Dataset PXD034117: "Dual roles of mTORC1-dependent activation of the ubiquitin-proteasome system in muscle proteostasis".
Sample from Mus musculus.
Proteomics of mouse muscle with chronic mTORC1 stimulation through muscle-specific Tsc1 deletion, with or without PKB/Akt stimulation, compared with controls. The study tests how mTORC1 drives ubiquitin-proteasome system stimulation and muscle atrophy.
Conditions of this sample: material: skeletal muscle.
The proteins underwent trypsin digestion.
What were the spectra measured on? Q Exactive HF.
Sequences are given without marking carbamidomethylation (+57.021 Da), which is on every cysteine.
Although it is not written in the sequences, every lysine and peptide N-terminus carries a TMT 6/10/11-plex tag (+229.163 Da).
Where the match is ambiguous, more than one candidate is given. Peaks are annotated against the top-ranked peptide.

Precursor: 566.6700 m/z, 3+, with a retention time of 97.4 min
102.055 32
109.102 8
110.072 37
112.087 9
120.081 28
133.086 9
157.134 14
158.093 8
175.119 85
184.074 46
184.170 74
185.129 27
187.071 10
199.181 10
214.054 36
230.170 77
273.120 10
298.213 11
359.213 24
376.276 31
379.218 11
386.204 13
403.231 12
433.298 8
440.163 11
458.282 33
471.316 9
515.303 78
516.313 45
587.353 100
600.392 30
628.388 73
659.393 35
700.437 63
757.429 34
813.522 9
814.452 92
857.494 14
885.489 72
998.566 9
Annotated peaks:
| m/z | ion |
|---|---|
| 175.119 | y1 +R |
| 403.231 | y3 +LD |
| 516.313 | y4 +L |
| 587.353 | y5 +A |
| 700.437 | y6 +L |
| 813.522 | y7 +L |
| 359.213 | b1 +E |
| 458.282 | b2 +V |
| 515.303 | b3 +G |
| 628.388 | b4 +L |
| 757.429 | b5 +E |
| 814.452 | b6 +G |
| 885.489 | b7 +A |
| 998.566 | b8 +L |
| 158.093 | y1-NH3 |
| 273.120 | y2-NH3 |
| 386.204 | y3-NH3 |
| 600.392 | a4 |
| 857.494 | a7 |
| 157.134 | internal AL-CO |
| 185.129 | internal AL |
| 187.071 | internal EG |
| 298.213 | internal ALL |
| 102.055 | imm E |
| 112.087 | imm R-NH3 |
| 230.170 | intact tag |
Sequences that fit: {"EVGLEGALLALLDR": 0.90}
Matched intensity: 74%; Species: Mus musculus; Precursor neutral mass: 1696.988 Da